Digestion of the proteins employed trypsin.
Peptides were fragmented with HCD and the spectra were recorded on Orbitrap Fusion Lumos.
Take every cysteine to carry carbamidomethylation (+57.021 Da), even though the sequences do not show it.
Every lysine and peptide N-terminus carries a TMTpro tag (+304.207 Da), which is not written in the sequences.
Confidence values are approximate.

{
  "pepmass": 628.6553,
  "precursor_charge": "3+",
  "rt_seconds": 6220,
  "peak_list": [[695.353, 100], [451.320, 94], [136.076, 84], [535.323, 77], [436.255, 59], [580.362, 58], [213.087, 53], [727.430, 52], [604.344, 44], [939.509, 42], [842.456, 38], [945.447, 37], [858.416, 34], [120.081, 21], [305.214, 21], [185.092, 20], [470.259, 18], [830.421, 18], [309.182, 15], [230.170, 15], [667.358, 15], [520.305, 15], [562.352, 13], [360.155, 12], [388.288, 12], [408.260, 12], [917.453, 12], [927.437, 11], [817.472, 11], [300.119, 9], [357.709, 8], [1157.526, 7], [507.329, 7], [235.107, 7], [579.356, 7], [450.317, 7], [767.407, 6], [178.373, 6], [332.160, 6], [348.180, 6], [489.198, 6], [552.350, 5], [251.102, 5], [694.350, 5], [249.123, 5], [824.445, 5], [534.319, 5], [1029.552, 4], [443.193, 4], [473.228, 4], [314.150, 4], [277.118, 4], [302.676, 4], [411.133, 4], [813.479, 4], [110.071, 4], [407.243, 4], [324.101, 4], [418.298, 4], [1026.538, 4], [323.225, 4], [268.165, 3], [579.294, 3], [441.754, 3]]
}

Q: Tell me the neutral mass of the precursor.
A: Result 1882.944 Da; calc: (m/z − 1.00728) × 3.

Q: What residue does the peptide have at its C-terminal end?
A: It is lysine (K).

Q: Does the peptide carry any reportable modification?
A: No, none to report.

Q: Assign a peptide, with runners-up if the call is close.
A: MVCYSPDFEK
Assignment confidence: secure
Other candidates: none in contention

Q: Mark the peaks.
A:
695.353,b3
451.320,y1
136.076,imm Y
535.323,b2
436.255,b1
580.362,y2
213.087,int(PD)
727.430,y3
939.509,y5
842.456,y4
945.447,b5
858.416,b4
120.081,imm F
305.214,intact tag
185.092,int(SP)
470.259,y5^2
830.421,a4
667.358,a3
562.352,y2-18
360.155,int(PDF)
408.260,a1
917.453,a5
927.437,b5-18
300.119,int(SPD)
1157.526,b7
507.329,a2
489.198,int(PDFE)
251.102,int(YS)
249.123,int(FE-28)
824.445,y4-18
277.118,int(FE)
411.133,int(CYS)
324.101,int(CY)
1026.538,y6

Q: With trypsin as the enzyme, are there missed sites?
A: None.

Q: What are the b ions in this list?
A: b1, b2, b3, b4, b5 and b7.